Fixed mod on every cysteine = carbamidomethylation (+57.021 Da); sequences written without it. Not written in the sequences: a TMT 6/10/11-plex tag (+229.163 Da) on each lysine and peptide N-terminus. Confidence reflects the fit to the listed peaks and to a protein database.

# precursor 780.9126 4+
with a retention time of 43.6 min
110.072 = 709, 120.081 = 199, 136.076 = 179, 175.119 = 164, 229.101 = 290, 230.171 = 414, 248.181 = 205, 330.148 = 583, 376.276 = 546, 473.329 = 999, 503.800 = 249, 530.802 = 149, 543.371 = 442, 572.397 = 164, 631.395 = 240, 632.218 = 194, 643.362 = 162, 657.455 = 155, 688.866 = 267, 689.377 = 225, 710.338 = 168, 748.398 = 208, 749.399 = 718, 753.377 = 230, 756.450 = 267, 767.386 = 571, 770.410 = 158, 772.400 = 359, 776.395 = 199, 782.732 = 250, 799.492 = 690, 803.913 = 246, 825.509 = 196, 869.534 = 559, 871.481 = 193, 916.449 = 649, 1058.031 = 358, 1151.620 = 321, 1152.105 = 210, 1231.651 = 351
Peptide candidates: {"EIGNLLHPSVPISN[Deamidated]DEDADNKVER": "80%"}
Neutral mass: 3119.621 Da
Annotation: imm. H at 110.072; y1 at 175.119; tag ion at 230.171; b7(2+) at 503.800; y7(2+) at 530.802; b4 at 643.362; b5 at 756.450; b6 at 869.534; y14(2+) at 916.449; y17(2+) at 1058.031

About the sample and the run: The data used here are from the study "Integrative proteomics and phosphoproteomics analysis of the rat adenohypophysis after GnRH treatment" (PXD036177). The sample was prepared from Rattus norvegicus. Proteins were subjected to digestion with trypsin. Run on Q Exactive HF, fragmented with HCD.